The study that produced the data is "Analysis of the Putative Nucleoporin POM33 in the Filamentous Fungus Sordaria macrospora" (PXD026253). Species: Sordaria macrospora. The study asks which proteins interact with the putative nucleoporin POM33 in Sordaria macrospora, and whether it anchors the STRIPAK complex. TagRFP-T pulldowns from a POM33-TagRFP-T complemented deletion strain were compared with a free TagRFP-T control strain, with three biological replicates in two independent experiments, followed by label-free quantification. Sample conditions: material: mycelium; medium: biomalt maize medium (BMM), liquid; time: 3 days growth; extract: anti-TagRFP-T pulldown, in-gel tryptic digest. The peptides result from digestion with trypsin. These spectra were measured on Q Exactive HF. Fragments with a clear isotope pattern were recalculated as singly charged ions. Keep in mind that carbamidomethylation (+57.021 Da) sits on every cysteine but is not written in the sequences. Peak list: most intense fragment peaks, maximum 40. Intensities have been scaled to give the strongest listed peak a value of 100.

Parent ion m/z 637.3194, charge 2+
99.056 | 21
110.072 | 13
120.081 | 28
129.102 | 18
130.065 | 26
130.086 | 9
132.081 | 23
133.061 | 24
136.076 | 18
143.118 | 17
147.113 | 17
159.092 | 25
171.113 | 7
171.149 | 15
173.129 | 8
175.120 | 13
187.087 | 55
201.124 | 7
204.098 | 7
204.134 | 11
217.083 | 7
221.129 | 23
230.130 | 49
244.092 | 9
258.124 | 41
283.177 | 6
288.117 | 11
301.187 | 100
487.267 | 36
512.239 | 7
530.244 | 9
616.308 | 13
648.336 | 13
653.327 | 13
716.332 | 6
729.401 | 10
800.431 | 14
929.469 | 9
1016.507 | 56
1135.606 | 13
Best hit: AWSEALEWPGK
Reliability: probable
Other contenders: none
Theoretical neutral mass: 1272.6139 Da | Error: +8.1 ppm | Share of listed intensity explained: 53% | Cleavages seen: 9 of 10 | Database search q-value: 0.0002 | From protein: Carboxypeptidase (SMACR_01911, A0A8S8ZX07) | Organism: Sordaria macrospora | Precursor neutral mass: 1272.624 Da | Order not shown by the fragments: A1-W2
Ions assigned: 147.113 [y1] | 204.134 [y2] | 301.187 [y3] | 487.267 [y4] | 616.308 [y5] | 729.401 [y6] | 800.431 [y7] | 929.469 [y8] | 1016.507 [y9] | 258.124 [b2] | 129.102 [y1-H2O] | 130.086 [y1-NH3] | 283.177 [y3-H2O] | 230.130 [a2] | 217.083 [internal SE] | 288.117 [internal SEA] | 159.092 [imm(W)]